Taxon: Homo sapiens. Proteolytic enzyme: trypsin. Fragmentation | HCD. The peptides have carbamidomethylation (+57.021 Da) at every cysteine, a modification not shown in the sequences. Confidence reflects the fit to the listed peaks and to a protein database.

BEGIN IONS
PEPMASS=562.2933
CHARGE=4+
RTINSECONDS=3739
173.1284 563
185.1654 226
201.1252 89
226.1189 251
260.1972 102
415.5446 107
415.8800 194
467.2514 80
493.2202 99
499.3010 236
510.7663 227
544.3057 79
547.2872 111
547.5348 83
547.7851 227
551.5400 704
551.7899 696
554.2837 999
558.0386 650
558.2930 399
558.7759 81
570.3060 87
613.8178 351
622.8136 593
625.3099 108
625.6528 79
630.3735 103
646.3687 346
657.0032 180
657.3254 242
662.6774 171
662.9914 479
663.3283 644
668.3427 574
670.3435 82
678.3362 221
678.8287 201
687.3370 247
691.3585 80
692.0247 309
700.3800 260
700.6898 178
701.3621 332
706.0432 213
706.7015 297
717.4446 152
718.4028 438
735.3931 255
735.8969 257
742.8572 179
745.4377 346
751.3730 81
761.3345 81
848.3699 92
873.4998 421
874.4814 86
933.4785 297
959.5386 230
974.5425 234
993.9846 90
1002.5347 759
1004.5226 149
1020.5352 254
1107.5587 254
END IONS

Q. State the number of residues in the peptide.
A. Length: 19 residues.

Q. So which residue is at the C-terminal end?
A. It is lysine (K).

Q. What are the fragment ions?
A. 554.2837 (y10^2), 1002.5347 (b8), 558.0386 (prec-NH3^4), 663.3283 (b17^3 isotope), 622.8136 (y11^2), 668.3427 (y17^3), 662.9914 (b17^3), 718.4028 (y6), 873.4998 (b7), 558.2930 (prec-NH3^4 isotope), 613.8178 (b10^2), 745.4377 (b6), 646.3687 (b5), 1107.5587 (y10), 1020.5352 (y9), 226.1189 (b2-H2O), 687.3370 (y12^2), 657.3254 (b11^2), 499.3010 (b4), 974.5425 (a8), 510.7663 (y9^2), 678.3362 (y12-H2O^2), 706.0432 (y18^3), 678.8287 (y12-NH3^2), 742.8572 (y13-NH3^2), 700.6898 (b18^3), 717.4446 (a6), 415.5446 (y11^3), 260.1972 (y2), 993.9846 (b17^2), 570.3060 (b9^2), 751.3730 (y13^2), 467.2514 (y8^2)

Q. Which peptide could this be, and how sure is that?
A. (+43.01)-SIVRFVQEHSSSQGMRNIK
Probability correct: 0.99
Other possibilities: none found